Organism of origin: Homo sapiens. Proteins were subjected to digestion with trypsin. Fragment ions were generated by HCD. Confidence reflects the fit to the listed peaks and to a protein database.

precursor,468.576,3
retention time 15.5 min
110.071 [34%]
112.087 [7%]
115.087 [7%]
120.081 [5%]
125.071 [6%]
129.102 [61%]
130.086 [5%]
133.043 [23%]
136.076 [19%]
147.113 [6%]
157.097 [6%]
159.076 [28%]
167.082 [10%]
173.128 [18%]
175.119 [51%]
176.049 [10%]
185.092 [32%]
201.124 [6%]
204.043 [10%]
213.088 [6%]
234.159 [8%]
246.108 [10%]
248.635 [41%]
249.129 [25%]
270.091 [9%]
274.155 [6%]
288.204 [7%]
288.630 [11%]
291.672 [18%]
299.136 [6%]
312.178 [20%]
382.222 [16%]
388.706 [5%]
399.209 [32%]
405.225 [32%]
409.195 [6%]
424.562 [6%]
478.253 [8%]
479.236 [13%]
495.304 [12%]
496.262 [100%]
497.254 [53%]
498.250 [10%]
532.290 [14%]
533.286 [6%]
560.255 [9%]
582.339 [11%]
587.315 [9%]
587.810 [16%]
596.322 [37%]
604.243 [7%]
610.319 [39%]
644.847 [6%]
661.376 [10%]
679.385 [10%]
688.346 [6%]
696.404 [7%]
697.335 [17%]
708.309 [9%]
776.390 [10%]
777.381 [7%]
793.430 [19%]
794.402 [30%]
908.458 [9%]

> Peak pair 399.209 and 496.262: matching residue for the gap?
Observed difference: 97.053. Matching residue: proline (P). Residue mass: 97.053.

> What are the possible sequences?
* DPQRIPSNPSHR (99%)

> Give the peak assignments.
110.071 imm. H | 112.087 imm. R-NH3 | 175.119 y1 | 185.092 a2 | 213.088 b2 | 248.635 y4 2+ | 249.129 b4 2+ | 299.136 int(PSN) | 312.178 y2 | 382.222 int(PQR) | 388.706 b7-H2O 2+ | 399.209 y3 | 478.253 y4-H2O | 479.236 b4-H2O | 495.304 int(PQRI) | 496.262 y4 | 497.254 b4 | 532.290 y9 2+ | 587.315 y10-H2O 2+ | 587.810 y10-NH3 2+ | 596.322 y10 2+ | 644.847 y11 2+ | 679.385 int(PQRIPS) | 697.335 y6 | 777.381 b7-NH3 | 908.458 b8

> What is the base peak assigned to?
Assignment for m/z 496.262: y4, i.e. the last 4 residues (PSHR), charge 1+.

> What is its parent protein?
EGF-containing fibulin-like extracellular matrix protein 1 (EFEMP1, Q12805), residues 145 to 156.

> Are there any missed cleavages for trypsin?
Cleavage was missed after R4, for a total of 1.